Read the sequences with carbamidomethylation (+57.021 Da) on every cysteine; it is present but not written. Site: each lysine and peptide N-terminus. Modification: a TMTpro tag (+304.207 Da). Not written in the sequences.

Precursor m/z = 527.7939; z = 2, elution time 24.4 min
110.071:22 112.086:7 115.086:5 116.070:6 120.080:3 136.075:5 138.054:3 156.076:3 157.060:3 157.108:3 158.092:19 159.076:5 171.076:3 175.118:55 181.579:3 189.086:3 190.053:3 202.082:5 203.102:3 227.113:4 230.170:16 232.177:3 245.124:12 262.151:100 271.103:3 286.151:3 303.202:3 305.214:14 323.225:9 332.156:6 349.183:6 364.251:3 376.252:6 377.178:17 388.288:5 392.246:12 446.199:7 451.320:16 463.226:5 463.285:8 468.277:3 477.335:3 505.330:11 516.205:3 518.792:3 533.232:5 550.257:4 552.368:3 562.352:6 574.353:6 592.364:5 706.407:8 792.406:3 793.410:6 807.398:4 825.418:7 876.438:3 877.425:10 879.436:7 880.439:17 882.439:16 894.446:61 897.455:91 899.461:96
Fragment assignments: y1 175.118; y2 262.151; y3 349.183; y4 463.226; y5 550.257; b1 392.246; b2 505.330; b3 592.364; b4 706.407; y1-H2O 157.108; y1-NH3 158.092; y2-NH3 245.124; y3-NH3 332.156; y4-NH3 446.199; y5-NH3 533.232; b3-H2O 574.353; a1 364.251; a2 477.335; precursor-H2O^2 518.792; R-NH3 immonium 112.086; tag ion 305.214
Peptide candidates:
1. SISNSSR (0.75)
2. SLSNSSR (0.25)
Measured neutral mass: 1053.573 Da

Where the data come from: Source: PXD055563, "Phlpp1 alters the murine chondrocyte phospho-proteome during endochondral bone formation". The sample derives from Mus musculus. Experimental condition: material: chondrocytes; extract: total protein (unenriched); fraction: 11. enzyme=trypsin. The mass spectrometer used for acquisition was Orbitrap Fusion Lumos.